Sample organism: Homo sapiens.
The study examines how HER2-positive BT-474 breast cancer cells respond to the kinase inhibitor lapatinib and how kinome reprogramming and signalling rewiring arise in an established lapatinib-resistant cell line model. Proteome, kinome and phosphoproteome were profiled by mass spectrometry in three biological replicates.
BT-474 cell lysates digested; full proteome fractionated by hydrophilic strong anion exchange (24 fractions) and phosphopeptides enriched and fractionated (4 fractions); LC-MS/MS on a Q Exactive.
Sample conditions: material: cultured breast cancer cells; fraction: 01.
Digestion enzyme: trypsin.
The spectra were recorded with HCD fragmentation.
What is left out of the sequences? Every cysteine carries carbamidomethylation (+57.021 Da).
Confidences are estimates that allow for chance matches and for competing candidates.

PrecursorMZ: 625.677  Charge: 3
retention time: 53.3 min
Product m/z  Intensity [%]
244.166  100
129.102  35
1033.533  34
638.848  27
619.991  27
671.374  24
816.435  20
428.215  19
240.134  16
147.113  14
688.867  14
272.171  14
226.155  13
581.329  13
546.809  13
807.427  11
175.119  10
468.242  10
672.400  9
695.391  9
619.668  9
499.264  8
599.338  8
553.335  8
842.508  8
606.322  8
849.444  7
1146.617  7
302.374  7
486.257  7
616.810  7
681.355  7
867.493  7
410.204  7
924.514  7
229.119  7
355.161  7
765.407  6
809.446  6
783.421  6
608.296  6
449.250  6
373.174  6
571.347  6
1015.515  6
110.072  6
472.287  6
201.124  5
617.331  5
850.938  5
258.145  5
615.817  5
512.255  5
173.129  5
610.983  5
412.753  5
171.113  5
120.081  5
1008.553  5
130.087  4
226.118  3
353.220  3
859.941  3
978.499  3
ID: EKDLLPSPAGPVPSKDPK
Confidence: 99%
Theoretical neutral mass: 1874.0149 Da; Source protein: AF4/FMR2 family member 4 (AFF4, Q9UHB7); Protein positions: 808-825; Species: Homo sapiens
Peak identities: 129.102 is y1-H2O; 130.087 is y1-NH3; 147.113 is y1; 201.124 is DL-CO internal; 226.118 is PAG internal; 226.155 is y2-H2O; 229.119 is DL internal; 240.134 is b2-H2O; 244.166 is y2; 258.145 is b2; 355.161 is b3-H2O; 373.174 is b3; 410.204 is PSPAG internal; 428.215 is PSKD internal; 468.242 is b4-H2O; 486.257 is b4; 546.809 is y11^2; 571.347 is a5; 581.329 is b5-H2O; 599.338 is b5; 638.848 is y13^2; 671.374 is y6; 695.391 is y14^2; 783.421 is b7; 807.427 is b16-H2O^2; 809.446 is y16^2; 816.435 is b16^2; 867.493 is y8; 924.514 is y9